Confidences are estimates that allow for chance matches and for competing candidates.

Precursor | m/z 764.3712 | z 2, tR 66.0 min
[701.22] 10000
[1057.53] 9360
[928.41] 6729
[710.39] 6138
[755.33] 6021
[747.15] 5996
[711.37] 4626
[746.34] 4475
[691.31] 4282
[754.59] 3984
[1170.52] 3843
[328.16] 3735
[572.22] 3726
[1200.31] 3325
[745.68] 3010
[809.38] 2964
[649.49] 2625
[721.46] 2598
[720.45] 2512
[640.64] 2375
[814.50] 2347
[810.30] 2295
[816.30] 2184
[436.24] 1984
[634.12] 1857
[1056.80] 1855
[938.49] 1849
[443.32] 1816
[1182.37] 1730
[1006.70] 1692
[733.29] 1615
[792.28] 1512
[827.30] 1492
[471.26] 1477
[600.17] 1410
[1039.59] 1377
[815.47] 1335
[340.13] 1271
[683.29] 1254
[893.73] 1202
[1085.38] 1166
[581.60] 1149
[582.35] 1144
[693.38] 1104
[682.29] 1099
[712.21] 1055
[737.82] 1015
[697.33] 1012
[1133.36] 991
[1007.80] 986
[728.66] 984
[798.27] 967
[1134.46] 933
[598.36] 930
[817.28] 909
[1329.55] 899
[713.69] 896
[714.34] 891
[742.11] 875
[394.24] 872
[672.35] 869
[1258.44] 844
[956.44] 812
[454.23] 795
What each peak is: 328.16 is y2 | 572.22 is y4 | 701.22 is y5 | 814.50 is y6 | 928.41 is y7 | 1057.53 is y8 | 1170.52 is y9 | 471.26 is b5 | 600.17 is b6 | 714.34 is b7 | 827.30 is b8 | 956.44 is b9 | 1085.38 is b10 | 683.29 is y5-H2O | 340.13 is b4-H2O | 454.23 is b5-NH3 | 697.33 is b7-NH3 | 809.38 is b8-H2O | 938.49 is b9-H2O | 1329.55 is b12-H2O | 443.32 is y3 or a5 | 755.33 is precursor-H2O²⁺ | 815.47 is y6 isotope
Top hit: AGTQIENIEEDFR(+6)
Est. probability: 0.99
Chemical formula: C58[13C]6H100N18O25 | Theoretical neutral mass: 1526.7308 Da | Measured neutral mass: 1526.728 Da | Residues the ladder does not order: A1-Q4, F12-R13

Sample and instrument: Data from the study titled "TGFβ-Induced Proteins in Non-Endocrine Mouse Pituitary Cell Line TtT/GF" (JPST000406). This sample is of Mus musculus origin. Conditions of this sample: strain: TtT/GF; material: cultured cells; silac mix: vehicle (light) and TGFβ (heavy); fraction: fraction 2. enzyme=trypsin. The measurements were made on LTQ Orbitrap. Fragment m/z values are accurate only to about 0.5.